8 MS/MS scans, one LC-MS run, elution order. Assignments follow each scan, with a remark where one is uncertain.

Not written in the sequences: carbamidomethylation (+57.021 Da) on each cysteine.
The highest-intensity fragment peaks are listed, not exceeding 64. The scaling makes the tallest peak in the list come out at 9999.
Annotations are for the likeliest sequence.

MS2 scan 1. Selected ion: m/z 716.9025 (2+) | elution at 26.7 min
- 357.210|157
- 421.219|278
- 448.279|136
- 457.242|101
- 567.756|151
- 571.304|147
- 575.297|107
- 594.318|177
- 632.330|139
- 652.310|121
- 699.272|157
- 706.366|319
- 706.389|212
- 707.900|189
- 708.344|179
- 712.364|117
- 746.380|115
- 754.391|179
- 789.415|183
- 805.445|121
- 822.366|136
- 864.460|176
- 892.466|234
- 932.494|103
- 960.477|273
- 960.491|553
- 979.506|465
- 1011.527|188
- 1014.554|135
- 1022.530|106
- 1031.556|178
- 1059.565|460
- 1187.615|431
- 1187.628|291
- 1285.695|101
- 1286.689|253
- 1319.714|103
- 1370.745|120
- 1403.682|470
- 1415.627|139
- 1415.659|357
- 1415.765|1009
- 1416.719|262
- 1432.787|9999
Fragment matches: y11 (1319.714), b6 (789.415), b8 +GN (960.491), b9 +V (1059.565), b10 +Q (1187.615), b10^2 (594.318), b11 +V (1286.689), y3-17 (357.210), a8 (932.494), precursor-18^2 (707.900), precursor (1432.787)
Matches:
* ILDRYQGNVQVK	high
Molecular formula: C63H105N19O19; Precursor mass error: +4.9 ppm; Bonds covered: 6 of 11; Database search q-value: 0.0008

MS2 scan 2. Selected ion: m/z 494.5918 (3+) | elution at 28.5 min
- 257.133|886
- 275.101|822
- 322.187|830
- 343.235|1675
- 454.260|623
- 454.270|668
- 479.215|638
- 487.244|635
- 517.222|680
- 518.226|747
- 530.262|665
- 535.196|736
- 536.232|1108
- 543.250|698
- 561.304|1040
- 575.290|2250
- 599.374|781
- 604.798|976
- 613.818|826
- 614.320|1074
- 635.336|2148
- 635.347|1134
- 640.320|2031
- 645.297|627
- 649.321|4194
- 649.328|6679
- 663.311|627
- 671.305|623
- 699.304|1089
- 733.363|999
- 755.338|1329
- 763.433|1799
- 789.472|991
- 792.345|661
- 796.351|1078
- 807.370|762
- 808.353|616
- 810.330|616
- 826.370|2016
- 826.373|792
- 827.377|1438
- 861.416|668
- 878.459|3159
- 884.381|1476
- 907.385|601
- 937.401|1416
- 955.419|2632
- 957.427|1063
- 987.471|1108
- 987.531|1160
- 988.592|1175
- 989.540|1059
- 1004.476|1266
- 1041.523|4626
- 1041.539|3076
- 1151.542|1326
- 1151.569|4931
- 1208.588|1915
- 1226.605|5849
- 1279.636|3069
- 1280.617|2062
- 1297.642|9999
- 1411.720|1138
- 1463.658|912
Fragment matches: y3 +PVK (343.235), y5 +YE (635.336), y6 +K (763.433), y7 +D (878.459), y8 +Y (1041.523), y10 +GQ (1226.605), y11 +A (1297.642), y11^2 (649.328), y4-18 (454.270), y9-18 (1151.569), y10-18 (1208.588), y10-18^2 (604.798), y11-18 (1279.636), y11-17 (1280.617), y11-18^2 (640.320), internal-DKYE (536.232)
Matches:
* ALAGQYDKYEPVK	very high
Molecular formula: C68H104N16O21; Precursor mass error: -1.8 ppm; Bonds covered: 7 of 12; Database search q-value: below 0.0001

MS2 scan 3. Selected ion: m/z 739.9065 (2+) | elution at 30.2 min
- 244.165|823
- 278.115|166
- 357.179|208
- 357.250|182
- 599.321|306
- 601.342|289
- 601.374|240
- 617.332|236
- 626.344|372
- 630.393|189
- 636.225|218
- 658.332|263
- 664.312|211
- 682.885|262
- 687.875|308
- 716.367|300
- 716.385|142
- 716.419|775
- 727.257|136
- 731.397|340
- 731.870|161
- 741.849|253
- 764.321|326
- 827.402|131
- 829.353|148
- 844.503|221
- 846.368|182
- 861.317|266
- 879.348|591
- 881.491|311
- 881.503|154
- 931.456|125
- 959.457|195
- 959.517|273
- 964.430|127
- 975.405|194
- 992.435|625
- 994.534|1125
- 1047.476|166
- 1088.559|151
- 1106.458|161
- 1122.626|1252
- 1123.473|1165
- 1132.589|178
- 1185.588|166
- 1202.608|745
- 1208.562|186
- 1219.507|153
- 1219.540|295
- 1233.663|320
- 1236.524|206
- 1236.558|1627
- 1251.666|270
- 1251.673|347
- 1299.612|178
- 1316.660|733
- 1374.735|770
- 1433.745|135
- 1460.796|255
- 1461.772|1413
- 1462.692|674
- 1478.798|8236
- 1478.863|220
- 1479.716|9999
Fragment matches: y5 (630.393), y8 +NYS (994.534), y9 +K (1122.626), y10 +E (1251.666), y10^2 (626.344), y11^2 +I (682.885), b3 +NIE (357.179), b5 +KN (599.321), y10-18 (1233.663), y10-18^2 (617.332), precursor-17^2 (731.397), precursor (1478.798)
Matches:
* NIEKNYSTQLLR	high
Molecular formula: C64H107N19O21; Precursor mass error: +6.5 ppm; Bonds covered: 6 of 11; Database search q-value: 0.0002; Organism: Chryseobacterium nematophagum

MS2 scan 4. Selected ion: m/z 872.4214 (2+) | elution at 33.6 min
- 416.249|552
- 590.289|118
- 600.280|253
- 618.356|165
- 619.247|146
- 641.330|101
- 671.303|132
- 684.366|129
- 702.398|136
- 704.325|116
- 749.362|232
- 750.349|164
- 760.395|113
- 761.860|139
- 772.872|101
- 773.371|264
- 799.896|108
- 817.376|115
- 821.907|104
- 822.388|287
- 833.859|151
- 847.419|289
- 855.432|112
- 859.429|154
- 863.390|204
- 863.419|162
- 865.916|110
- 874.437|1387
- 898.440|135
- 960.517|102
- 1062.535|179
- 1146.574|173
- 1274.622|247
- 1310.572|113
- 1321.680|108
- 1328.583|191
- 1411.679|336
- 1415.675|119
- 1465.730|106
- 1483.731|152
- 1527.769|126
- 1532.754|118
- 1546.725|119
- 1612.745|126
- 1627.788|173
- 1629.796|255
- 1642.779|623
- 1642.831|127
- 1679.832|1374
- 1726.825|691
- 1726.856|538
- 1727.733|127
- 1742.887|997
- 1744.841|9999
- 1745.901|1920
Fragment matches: y4 (416.249), y15^2 (773.371), y16 +P (1642.779), b13 (1328.583), b6-18 (619.247), b13-18 (1310.572), precursor-18^2 (863.419)
Matches:
* TPM(+15.99)GSFM(+15.99)GSLSTVPATK	low

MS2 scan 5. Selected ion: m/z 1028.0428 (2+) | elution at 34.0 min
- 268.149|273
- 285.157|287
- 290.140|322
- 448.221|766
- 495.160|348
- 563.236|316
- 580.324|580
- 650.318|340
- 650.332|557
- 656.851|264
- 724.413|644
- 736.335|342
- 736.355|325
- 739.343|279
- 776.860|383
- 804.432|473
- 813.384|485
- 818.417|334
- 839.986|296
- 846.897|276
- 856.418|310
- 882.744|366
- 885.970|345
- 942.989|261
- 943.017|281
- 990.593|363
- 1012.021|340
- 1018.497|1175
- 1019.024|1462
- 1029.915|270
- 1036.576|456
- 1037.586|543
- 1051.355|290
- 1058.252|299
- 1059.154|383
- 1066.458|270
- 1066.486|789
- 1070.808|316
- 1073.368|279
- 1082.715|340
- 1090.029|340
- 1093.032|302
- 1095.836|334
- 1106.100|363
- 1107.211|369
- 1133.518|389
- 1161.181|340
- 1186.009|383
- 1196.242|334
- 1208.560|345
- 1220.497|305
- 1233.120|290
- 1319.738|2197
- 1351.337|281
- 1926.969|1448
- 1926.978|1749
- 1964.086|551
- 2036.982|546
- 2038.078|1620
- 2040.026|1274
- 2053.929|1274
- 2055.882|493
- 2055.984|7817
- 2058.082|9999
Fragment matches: y4 (580.324), y8 (1036.576), y11 +PSV (1319.738), y12^2 +K (724.413), y13^2 +C (804.432), y14^2 +Y (885.970), b3 +GNL (285.157), b4 +Y (448.221), b6 +CK (736.335), precursor-18^2 (1019.024), y8 isotope (1037.586)
Matches:
* GNLYCKPSVTIEIYNRK	high
Molecular formula: C91H147N25O27S; Precursor mass error: +4.5 ppm; Bonds covered: 6 of 16; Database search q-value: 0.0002

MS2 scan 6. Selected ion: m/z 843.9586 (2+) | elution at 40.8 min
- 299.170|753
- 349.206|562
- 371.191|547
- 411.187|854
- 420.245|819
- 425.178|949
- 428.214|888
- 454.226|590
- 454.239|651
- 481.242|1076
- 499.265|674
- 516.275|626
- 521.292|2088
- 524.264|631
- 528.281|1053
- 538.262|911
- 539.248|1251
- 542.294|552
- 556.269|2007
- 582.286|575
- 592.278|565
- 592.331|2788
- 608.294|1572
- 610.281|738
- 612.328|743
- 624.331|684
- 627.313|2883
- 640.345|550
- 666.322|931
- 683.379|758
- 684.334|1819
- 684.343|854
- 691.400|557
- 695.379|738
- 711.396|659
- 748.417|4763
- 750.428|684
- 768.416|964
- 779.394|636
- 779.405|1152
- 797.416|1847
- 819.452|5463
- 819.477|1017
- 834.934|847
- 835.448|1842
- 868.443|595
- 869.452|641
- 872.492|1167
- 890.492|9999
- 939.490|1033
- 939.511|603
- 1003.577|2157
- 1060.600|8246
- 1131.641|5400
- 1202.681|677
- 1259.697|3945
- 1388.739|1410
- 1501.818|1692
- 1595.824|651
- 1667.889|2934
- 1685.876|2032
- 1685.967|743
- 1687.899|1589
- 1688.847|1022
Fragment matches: y3 +TTK (349.206), y4 +A (420.245), y5 +T (521.292), y6 +A (592.331), y7 +V (691.400), y8 +G (748.417), y9 +A (819.452), y10 +A (890.492), y11 +I (1003.577), y12 +G (1060.600), y13 +A (1131.641), y14 +A (1202.681), y15 +G (1259.697), y16 +E (1388.739), y17 +L (1501.818), b3 +GQL (299.170), b4 +E (428.214), b6 +GA (556.269), b7 +A (627.313), b8 +G (684.334), b9 +I (797.416), b10 +A (868.443), b11 +A (939.490), y10-18 (872.492), b4-17 (411.187), b6-18 (538.262), b6-17 (539.248), b7-17 (610.281), b8-18 (666.322), b9-18 (779.405), a6 (528.281), precursor-18^2 (834.934), precursor-17^2 (835.448), internal-QLE (371.191), b10 isotope (869.452)
Matches:
* GQLEGAAGIAAGVATATTK	very high
Molecular formula: C71H123N21O26; Precursor mass error: +4.6 ppm; Bonds covered: 15 of 18; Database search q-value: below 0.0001

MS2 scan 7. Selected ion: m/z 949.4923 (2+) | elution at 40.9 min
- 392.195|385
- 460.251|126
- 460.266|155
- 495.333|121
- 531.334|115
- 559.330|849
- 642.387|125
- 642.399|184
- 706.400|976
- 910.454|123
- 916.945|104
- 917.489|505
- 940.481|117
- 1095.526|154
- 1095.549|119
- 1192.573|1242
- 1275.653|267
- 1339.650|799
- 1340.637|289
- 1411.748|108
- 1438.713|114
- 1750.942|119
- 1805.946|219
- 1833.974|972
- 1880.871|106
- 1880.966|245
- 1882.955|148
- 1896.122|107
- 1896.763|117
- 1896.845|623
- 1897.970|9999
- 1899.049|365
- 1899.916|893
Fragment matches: y4 (392.195), y9 (910.454), y11 +GQ (1095.526), y12 +P (1192.573), y13 +F (1339.650), y14 +V (1438.713), y17 +KAL (1750.942), b4 (460.266), b5 +V (559.330), b6 +F (706.400), b5-64 (495.333), b6-64 (642.399), a5 (531.334), precursor-64^2 (917.489), precursor-18^2 (940.481), precursor (1897.970)
Matches:
* M(+15.99)KALVFPGQGSQFVGMGK	high
Molecular formula: C85H136N22O23S2; Precursor mass error: +5.8 ppm; Bonds covered: 7 of 17; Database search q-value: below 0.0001; Organism: Chryseobacterium nematophagum

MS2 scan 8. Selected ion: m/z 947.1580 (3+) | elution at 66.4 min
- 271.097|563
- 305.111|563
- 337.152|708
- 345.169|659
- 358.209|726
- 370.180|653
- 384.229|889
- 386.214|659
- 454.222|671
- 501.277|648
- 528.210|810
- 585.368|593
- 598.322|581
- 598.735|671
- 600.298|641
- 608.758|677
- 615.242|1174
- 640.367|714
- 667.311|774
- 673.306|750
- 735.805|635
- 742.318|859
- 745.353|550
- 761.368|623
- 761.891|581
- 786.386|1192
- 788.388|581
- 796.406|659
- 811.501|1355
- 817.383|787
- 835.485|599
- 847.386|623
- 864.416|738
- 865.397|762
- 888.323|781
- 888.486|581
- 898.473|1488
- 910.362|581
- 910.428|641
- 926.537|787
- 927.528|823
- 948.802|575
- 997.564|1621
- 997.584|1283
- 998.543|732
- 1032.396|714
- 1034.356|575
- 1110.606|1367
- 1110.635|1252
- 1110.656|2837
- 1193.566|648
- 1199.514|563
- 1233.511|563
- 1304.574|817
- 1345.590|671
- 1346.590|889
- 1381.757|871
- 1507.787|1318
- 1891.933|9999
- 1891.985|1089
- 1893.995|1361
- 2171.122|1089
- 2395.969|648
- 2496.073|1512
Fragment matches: y3 +NPK (358.209), y7 (811.501), y8 +D (926.537), y9 +A (997.564), y10 +L (1110.656), y13 +GDV (1381.757), b5 (528.210), b6 +S (615.242), b9 +GDT (888.323), b11 +GS (1032.396), b14 +SII (1345.590), b14 isotope (1346.590)
Matches:
* GSGYYSGDTGSSIILGDVLADNLILNPK	high
Molecular formula: C125H199N31O44; Precursor mass error: +8.3 ppm; Bonds covered: 11 of 27; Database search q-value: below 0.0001; Organism: Chryseobacterium nematophagum

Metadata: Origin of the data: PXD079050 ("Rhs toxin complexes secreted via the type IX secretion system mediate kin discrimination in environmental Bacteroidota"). The analysed material came from Chryseobacterium nematophagum. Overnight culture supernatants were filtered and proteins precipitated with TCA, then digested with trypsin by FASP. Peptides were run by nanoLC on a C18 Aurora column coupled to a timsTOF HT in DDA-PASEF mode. Experimental condition: material: culture supernatant (secreted proteins); time: overnight culture; extract: TCA precipitation. Enzyme used for proteolysis: trypsin. Recorded on timsTOF HT.